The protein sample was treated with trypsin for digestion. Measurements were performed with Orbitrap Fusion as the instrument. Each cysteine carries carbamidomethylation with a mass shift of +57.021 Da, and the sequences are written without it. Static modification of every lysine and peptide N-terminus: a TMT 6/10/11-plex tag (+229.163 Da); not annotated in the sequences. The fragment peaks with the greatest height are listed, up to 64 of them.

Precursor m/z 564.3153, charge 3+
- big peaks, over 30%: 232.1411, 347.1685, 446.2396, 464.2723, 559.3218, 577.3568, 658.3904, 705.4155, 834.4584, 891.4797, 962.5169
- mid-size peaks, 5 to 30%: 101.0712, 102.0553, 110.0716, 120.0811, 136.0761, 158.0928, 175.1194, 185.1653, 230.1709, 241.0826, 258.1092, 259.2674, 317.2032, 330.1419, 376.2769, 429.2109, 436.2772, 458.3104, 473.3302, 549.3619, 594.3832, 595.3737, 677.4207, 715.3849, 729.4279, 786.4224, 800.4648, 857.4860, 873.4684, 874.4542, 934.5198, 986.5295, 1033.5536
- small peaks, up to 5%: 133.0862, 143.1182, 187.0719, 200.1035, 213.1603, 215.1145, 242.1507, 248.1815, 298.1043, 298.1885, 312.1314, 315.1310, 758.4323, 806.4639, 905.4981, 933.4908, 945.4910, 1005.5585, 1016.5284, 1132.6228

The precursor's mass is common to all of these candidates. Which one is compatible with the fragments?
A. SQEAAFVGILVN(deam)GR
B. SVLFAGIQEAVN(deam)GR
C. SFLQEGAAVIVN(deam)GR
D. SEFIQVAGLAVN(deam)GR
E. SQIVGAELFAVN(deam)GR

C, namely SFLQEGAAVIVN(deam)GR. Matches among the b and y ions: 9 for A, 5 for B, 19 for C, 7 for D and 5 for E.

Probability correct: 99%
Assignments:
  101.0712 imm(Q)
  102.0553 imm(E)
  120.0811 imm(F)
  158.0928 y1-NH3
  175.1194 y1
  185.1653 VI-CO internal
  187.0719 EG internal
  200.1035 GAA internal
  213.1603 VI internal
  215.1145 y2-NH3
  230.1709 whole tag
  232.1411 y2
  242.1507 LQ internal
  258.1092 QE internal
  315.1310 QEG internal
  317.2032 b1
  330.1419 y3-NH3
  347.1685 y3
  429.2109 y4-NH3
  436.2772 a2
  446.2396 y4
  464.2723 b2
  549.3619 a3
  559.3218 y5
  577.3568 b3
  658.3904 y6
  677.4207 a4
  705.4155 b4
  729.4279 y7
  800.4648 y8
  806.4639 a5
  834.4584 b5
  857.4860 y9
  873.4684 b6-H2O
  874.4542 b6-NH3
  891.4797 b6
  934.5198 a7
  945.4910 b7-NH3
  962.5169 b7
  986.5295 y10
  1005.5585 a8
  1016.5284 b8-NH3
  1033.5536 b8
  1132.6228 b9